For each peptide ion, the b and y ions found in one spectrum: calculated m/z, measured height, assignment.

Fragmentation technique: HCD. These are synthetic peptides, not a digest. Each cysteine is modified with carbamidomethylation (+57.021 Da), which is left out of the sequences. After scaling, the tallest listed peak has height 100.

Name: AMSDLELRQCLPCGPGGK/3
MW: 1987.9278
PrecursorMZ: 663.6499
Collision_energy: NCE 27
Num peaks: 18
147.113 8 y1+
203.085 12 b2+
290.117 2 b3+
336.660 4 y7++
415.230 2 y5+
575.261 2 y6+
602.776 2 b10++
615.298 6 y11++
671.840 6 y12++
672.313 22 y7+
736.361 17 y13++
792.903 15 y14++
850.416 9 y15++
893.932 100 y16++
921.918 3 b17++
959.453 5 y17++
1044.514 2 b9+
1471.714 2 y13+

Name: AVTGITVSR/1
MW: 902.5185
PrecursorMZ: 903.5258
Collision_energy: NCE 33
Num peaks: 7
175.119 100 y1+
262.151 25 y2+
272.160 42 b3+
329.182 60 b4+
442.266 47 b5+
543.314 60 b6+
632.373 25 y6+

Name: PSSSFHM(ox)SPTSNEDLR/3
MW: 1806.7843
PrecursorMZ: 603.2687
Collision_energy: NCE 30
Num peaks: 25
175.119 21 y1+
185.092 47 b2+
272.124 6 b3+
288.203 100 y2+
322.145 30 b6++
359.156 8 b4+
367.177 5 y6++
395.663 40 b7++
403.230 7 y3+
439.179 24 b8++
466.228 32 y8++
506.225 10 b5+
509.744 25 y9++
643.283 15 b6+
646.315 19 y5+
651.791 21 y11++
725.325 13 y12++
733.348 34 y6+
760.802 10 b14++
812.357 35 y14++
834.395 17 y7+
855.873 59 y15++
877.351 13 b8+
931.448 57 y8+
1018.480 35 y9+

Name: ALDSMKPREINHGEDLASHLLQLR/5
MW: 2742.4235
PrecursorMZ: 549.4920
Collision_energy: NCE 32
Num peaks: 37
175.119 17 y1+
185.128 35 b2+
288.203 6 y2+
300.155 8 b3+
321.719 3 y5++
387.187 3 b4+
390.248 26 y6++
416.262 30 y3+
433.764 14 y7++
450.242 2 b8++
469.283 7 y8++
496.935 12 y13+++
525.825 17 y9++
529.346 100 y4+
565.270 9 b15+++
583.338 15 y10++
602.965 4 b16+++
628.327 10 b11++
642.430 76 y5+
647.859 7 y11++
655.655 3 b18+++
676.370 28 y12++
700.043 41 y18+++
701.341 4 b19+++
742.742 7 y19+++
744.900 10 y13++
779.489 11 y6+
786.422 8 y20+++
789.888 3 b14++
815.432 4 y21+++
847.402 15 b15++
853.775 4 y22+++
866.521 18 y7+
903.944 5 b16++
937.558 8 y8+
939.462 6 b17++
982.978 4 b18++